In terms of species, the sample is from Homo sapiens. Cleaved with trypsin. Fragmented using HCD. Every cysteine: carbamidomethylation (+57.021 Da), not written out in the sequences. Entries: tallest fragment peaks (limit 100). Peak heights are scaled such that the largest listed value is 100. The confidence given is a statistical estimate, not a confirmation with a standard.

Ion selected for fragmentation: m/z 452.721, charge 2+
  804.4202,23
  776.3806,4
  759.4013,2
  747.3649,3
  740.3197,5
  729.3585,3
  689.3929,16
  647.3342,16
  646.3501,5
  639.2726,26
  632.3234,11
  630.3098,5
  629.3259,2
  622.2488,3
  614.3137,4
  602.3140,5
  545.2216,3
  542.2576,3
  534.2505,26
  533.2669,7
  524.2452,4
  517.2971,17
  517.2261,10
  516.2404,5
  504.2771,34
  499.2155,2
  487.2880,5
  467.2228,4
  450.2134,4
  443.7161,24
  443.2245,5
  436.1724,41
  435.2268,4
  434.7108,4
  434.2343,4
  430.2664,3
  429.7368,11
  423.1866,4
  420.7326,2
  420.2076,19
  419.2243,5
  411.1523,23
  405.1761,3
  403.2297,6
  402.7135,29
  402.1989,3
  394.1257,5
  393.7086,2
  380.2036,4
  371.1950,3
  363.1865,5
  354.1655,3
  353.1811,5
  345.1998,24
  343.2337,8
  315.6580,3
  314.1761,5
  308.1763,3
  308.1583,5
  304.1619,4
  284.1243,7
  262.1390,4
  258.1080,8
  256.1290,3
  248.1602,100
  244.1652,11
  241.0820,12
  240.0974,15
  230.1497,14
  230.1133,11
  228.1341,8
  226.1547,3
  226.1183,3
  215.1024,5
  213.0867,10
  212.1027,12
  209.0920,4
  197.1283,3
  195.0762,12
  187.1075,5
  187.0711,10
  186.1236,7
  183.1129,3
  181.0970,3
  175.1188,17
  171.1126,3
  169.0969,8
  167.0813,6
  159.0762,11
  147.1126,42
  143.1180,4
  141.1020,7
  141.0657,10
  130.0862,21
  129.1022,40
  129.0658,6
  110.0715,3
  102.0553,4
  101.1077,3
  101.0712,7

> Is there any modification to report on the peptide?
Yes, the following: deamidation on N6.

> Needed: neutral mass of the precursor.
The expression (m/z − 1.00728) × 2 evaluates to 903.427 Da.

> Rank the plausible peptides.
QELNGN(deam)TK, almost certain

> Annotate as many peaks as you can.
147.1126 y(1), 248.1602 y(2), 363.1865 y(3), 420.2076 y(4), 534.2505 y(5), 647.3342 y(6), 776.3806 y(7), 258.1080 b(2), 371.1950 b(3), 542.2576 b(5), 129.1022 y(1)-H2O, 130.0862 y(1)-NH3, 230.1497 y(2)-H2O, 402.1989 y(4)-H2O, 516.2404 y(5)-H2O, 517.2261 y(5)-NH3, 629.3259 y(6)-H2O, 630.3098 y(6)-NH3, 315.6580 y(6)-NH3^2, 240.0974 b(2)-H2O, 241.0820 b(2)-NH3, 353.1811 b(3)-H2O, 354.1655 b(3)-NH3, 467.2228 b(4)-H2O, 524.2452 b(5)-H2O, 639.2726 b(6)-H2O, 740.3197 b(7)-H2O, 101.0712 a(1), 230.1133 a(2), 443.7161 parent-H2O^2, 228.1341 internal LN, 101.1077 imm K, 102.0553 imm E